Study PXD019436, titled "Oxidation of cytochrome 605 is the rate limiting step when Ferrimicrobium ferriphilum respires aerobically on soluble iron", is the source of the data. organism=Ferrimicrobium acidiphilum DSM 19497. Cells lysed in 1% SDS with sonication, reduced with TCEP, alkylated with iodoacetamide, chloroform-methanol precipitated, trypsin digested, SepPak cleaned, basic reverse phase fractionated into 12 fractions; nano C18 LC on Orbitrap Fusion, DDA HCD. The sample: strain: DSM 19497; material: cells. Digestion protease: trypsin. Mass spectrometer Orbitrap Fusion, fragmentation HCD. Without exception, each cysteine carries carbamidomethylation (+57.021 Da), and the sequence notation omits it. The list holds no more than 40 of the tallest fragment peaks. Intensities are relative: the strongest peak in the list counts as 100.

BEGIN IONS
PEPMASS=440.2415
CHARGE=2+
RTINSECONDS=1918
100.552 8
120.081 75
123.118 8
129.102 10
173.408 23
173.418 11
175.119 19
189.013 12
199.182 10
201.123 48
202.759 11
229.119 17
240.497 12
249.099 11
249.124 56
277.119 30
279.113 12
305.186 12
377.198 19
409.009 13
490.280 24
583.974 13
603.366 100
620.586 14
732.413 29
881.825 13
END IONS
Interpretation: FELIMAR (confident)
Chemical formula: C40H66N10O10S
Calculated monoisotopic mass: 878.4684 Da
Error: +0.0 ppm
Explained intensity: 57%
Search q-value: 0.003
Protein: Succinate-semialdehyde dehydrogenase [NADP(+)] GabD (gabD2, A0A0D8FTL2)
Position in protein: 85-91
Precursor neutral mass: 878.468 Da
Termini: one end was not made by the enzyme
Stretches of unproven order: M5-A6
Assigned peaks: 120.081 [imm F]; 175.119 [y1]; 249.124 [a2]; 277.119 [b2]; 377.198 [y3]; 490.280 [y4]; 603.366 [y5]; 732.413 [y6]